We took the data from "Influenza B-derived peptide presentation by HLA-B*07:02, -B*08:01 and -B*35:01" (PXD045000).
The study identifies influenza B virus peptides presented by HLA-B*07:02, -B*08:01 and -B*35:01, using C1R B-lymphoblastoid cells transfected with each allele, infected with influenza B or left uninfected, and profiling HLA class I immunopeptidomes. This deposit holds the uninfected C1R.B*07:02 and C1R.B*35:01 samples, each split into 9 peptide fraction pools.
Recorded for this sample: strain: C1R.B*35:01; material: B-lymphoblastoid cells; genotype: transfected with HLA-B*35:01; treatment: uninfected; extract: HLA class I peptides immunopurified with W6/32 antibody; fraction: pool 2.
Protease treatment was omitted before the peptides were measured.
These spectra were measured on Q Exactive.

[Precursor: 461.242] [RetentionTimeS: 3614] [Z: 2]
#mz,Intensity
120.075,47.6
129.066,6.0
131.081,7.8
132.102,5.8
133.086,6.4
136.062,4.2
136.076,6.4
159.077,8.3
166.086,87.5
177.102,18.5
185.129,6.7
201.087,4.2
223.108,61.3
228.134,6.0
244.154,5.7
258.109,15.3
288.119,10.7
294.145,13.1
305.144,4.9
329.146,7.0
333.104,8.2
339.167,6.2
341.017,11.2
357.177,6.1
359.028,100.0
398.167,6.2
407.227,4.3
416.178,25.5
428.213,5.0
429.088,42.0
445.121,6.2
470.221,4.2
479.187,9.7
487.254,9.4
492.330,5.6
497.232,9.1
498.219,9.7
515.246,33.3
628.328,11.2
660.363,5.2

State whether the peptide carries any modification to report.
No.

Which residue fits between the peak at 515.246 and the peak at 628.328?
The difference is 113.082, which corresponds to leucine or isoleucine (L/I), residue mass 113.084.

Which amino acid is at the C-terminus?
F (phenylalanine).

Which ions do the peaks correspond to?
129.07 (int AG); 131.08 (a2); 159.08 (b2); 166.09 (y1); 185.13 (int IA); 201.09 (int AE); 223.11 (y2); 228.13 (int QV); 258.11 (int EQ); 288.12 (b3); 294.15 (y3); 329.15 (int AEQ); 339.17 (int EQV-H2O); 357.18 (int EQV); 398.17 (b4-H2O); 407.23 (y4); 416.18 (b4); 428.21 (int AEQV); 487.25 (a5); 497.23 (b5-H2O); 498.22 (b5-NH3); 515.25 (b5); 628.33 (b6)

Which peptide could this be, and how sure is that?
SAEQVIAGF
Confidence: very strong, 99%

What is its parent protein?
Prefoldin subunit 2 (PFDN2, Q9UHV9), residues 22 to 30.

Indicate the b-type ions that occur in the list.
b2, b3, b4, b5 and b6.

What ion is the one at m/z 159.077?
The ion observed at m/z 159.077 is b2. It represents the first 2 residues (SA), charge 1+.